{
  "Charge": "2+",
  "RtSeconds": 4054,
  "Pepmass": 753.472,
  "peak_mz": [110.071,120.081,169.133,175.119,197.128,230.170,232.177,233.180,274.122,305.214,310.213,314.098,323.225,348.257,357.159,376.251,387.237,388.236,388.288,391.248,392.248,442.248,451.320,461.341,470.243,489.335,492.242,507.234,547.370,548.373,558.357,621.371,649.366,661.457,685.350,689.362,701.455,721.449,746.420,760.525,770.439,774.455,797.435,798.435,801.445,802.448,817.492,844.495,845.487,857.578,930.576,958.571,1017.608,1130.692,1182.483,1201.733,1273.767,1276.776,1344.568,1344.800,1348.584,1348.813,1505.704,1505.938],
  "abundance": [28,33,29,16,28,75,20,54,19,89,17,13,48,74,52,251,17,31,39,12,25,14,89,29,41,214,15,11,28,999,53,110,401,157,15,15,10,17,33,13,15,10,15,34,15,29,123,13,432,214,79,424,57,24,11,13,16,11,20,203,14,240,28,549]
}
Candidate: (tmtpro)-ALC(cam)PVIPK(tmtpro) (0.99)
Molecular formula: C57[13C]14H122N12[15N]4O16S
Theoretical neutral mass: 1504.9297 Da
Share of listed intensity explained: 78%
Organism: Rattus norvegicus
Precursor neutral mass: 1504.929 Da
Assignments:
mz,ion
451.320,y1
548.373,y2
661.457,y3
760.525,y4
857.578,y5
1017.608,y6
1130.692,y7
376.251,b1
489.335,b2
649.366,b3
746.420,b4
845.487,b5
958.571,b6
348.257,a1
461.341,a2
621.371,a3
817.492,a5
930.576,a6
1505.938,prec
169.133,internal PV-CO
197.128,internal PV
274.122,internal LC(cam)
310.213,internal PVI
357.159,internal C(cam)PV
470.243,internal LC(cam)PV
305.214,cleaved tag

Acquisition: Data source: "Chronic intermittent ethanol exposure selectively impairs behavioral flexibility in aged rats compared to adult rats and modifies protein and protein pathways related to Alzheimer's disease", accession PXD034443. The sample originates from Rattus norvegicus. Conditions of this sample: material: hippocampus; time: aged (70 weeks old at start); tmt mix: ethanol gavage and water gavage rats; fraction: 5. Proteolysis was carried out with trypsin. Measured on Q Exactive HF.